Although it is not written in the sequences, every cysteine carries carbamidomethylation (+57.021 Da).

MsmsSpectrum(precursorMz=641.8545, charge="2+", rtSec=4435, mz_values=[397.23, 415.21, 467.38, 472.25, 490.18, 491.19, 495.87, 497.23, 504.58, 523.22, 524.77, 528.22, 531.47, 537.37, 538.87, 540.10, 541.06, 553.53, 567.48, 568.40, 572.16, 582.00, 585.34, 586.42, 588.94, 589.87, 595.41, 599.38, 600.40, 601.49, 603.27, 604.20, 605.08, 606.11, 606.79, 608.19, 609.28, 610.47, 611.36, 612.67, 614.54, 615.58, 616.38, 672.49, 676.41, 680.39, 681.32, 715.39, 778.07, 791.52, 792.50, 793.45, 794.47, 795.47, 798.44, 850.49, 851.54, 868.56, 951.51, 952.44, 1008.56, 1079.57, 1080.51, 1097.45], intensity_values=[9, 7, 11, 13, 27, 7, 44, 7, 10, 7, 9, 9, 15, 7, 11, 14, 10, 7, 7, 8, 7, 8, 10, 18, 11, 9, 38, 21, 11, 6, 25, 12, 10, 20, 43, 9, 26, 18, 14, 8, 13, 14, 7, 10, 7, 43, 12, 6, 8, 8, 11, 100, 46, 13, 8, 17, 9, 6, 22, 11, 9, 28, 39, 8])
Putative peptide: R[+10.0083]LSELALGTGAQG
Probability: 99%
Close rivals: none found
PTMs: a heavy SILAC label on R1
Molecular formula: C47[13C]6H93N13[15N]4O19
Mass error: +2.2 ppm
Intensity explained: 39%
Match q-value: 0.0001
Source protein: [F-actin]-monooxygenase MICAL1 (MICAL1, Q8TDZ2)
Protein positions: 1055-1067
Precursor neutral mass: 1281.694 Da
Residues whose order the peaks leave open: R1-L5, Q12-G13
Labelled peaks: 793.45 -> b7, 794.47 -> b7 13C, 680.39 -> b6, 1079.57 -> b11, 490.18 -> y6, 609.28 -> b5, 603.27 -> y7, 951.51 -> b9, 850.49 -> b8, 604.20 -> y7 13C, 681.32 -> b6 13C, 952.44 -> b9 13C, 851.54 -> b8 13C, 1008.56 -> b10, 415.21 -> y5-H2O, 491.19 -> y6 13C

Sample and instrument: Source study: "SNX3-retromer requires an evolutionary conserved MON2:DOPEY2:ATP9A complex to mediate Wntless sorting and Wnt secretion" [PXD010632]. The origin of the sample is Homo sapiens. Recorded for this sample: strain: RPE-1; material: cell lysate; extract: GFP nanotrap immunoprecipitation; silac channels: GFP (light), GFP-SNX3 (medium), GFP-SNX12 (heavy). The digesting enzyme was trypsin. Measured on LTQ Orbitrap Velos (CID). Low-resolution MS/MS; allow 0.5 m/z on fragment masses.